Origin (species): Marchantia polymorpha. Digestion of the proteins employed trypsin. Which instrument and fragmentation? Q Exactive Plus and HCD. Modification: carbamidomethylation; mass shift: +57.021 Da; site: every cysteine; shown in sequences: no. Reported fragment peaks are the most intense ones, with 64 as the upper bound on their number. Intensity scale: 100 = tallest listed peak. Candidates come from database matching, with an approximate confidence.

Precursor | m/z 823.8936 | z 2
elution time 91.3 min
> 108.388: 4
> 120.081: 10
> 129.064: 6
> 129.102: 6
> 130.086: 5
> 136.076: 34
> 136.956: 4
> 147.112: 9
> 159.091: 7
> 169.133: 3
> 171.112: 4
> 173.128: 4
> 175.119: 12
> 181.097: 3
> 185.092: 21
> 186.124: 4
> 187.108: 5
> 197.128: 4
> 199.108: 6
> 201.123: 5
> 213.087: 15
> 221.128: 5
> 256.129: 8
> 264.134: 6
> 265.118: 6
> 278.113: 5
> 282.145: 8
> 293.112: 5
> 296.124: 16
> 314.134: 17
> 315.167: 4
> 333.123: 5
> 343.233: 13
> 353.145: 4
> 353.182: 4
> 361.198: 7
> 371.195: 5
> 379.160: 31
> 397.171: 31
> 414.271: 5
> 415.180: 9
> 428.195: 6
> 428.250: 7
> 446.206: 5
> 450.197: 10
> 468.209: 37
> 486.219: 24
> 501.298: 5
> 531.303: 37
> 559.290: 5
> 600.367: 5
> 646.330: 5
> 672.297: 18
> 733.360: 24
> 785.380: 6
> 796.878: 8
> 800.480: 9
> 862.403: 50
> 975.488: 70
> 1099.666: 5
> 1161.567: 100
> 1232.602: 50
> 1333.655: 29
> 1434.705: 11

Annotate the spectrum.
- 159.091: W immonium
- 171.112: internal-GL
- 175.119: y1
- 181.097: internal-PT-H2O
- 185.092: a2
- 199.108: internal-PT
- 213.087: b2
- 296.124: b3-H2O
- 314.134: b3
- 361.198: y2
- 371.195: internal-PTTA
- 397.171: b4-H2O
- 415.180: b4
- 468.209: b5-H2O
- 486.219: b5
- 531.303: y4
- 646.330: y5
- 672.297: b6
- 733.360: y6
- 785.380: b7
- 862.403: y7
- 975.488: y8
- 1161.567: y9
- 1232.602: y10
- 1333.655: y11
- 1434.705: y12

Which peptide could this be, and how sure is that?
1. DPTTAWLESDGLWR, 99%

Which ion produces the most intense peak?
The peak at m/z 1161.567 is assigned to y9, which represents the last 9 residues (WLESDGLWR), charge 1+.

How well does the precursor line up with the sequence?
m/z calculated: 823.8941. Resulting error: -0.6 ppm.